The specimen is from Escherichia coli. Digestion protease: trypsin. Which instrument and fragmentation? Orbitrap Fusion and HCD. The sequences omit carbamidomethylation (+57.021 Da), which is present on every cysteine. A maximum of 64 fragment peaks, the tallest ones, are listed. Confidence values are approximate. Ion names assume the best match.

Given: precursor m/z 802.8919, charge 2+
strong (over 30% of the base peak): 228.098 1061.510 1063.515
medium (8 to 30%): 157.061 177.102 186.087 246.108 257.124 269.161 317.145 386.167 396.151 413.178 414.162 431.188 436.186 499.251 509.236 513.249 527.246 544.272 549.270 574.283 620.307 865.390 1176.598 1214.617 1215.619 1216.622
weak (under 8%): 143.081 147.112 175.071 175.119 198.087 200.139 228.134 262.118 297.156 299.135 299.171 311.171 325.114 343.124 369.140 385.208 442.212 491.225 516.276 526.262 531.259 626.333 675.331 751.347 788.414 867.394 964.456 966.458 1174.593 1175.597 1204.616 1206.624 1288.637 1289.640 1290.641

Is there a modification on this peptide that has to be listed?
No modification to report.

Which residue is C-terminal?
Lysine (K).

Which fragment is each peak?
y1 +K = 147.112, y3 +CE = 436.186, y4 +L = 549.270, y5 +A = 620.307, y6 +M = 751.347, y7 +N = 865.390, y8 +V = 964.456, y9 +P = 1061.510, y9^2 = 531.259, y10 +I = 1174.593, y11 +N = 1288.637, b2 +SS = 175.071, b3 +A = 246.108, b4 +A = 317.145, b5 +N = 431.188, b6 +I = 544.272, b2-H2O = 157.061, b3-H2O = 228.098, b4-H2O = 299.135, b5-H2O = 413.178, b5-NH3 = 414.162, b6-H2O = 526.262, b6-NH3 = 527.246, a6 = 516.276, int. AA = 143.081, int. AN = 186.087, int. NI-CO = 200.139, int. NI = 228.134, int. AAN = 257.124, int. ANI = 299.171, int. PVN = 311.171, int. PVNM = 442.212, int. PVNMA = 513.249, int. PVNMAL = 626.333, y10 M+1 = 1175.597, y10 M+2 = 1176.598, y11 M+1 = 1289.640, y11 M+2 = 1290.641

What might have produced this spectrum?
#1 SSAANIPVNMALCEK: secure

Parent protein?
Serine/threonine transporter SstT (sstT, P0AGE5), residues 266 to 280.

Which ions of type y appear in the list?
y1, y3, y4, y5, y6, y7, y8, y9, y10 and y11.

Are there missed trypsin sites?
No.

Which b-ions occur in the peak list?
b2, b3, b4, b5 and b6.